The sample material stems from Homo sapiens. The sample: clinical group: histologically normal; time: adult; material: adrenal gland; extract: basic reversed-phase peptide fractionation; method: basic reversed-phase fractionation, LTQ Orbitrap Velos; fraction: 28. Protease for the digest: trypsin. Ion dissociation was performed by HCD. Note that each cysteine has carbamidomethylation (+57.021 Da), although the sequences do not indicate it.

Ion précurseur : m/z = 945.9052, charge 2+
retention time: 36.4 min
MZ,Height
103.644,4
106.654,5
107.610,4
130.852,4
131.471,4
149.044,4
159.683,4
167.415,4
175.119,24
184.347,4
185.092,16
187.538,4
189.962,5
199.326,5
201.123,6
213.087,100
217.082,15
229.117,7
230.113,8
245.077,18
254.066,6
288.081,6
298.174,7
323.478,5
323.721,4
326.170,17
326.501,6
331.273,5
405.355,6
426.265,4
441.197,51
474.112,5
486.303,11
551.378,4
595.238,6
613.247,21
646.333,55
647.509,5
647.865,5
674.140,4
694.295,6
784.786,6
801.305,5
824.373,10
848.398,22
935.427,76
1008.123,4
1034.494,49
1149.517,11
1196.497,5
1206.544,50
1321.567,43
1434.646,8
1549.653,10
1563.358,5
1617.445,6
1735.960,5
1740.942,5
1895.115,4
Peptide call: DEPDLDGDVSSDCPTIR [0.99]
Theoretical neutral mass: 1889.7949 Da
Precursor error: +0.5 ppm
Share of listed intensity explained: 75%
Bonds covered: 11 of 16
Taxon: Homo sapiens
Measured neutral mass: 1889.796 Da
Fragment matches: 175.119 -> y1; 185.092 -> internal PD-CO; 201.123 -> internal DL-CO; 213.087 -> internal PD; 217.082 -> a2; 229.117 -> internal DL; 245.077 -> b2; 288.081 -> internal DGD; 326.170 -> internal PDL; 441.197 -> internal PDLD; 486.303 -> y4; 613.247 -> internal PDLDGD; 646.333 -> y5; 848.398 -> y7; 935.427 -> y8; 1034.494 -> y9; 1149.517 -> y10; 1206.544 -> y11; 1321.567 -> y12; 1434.646 -> y13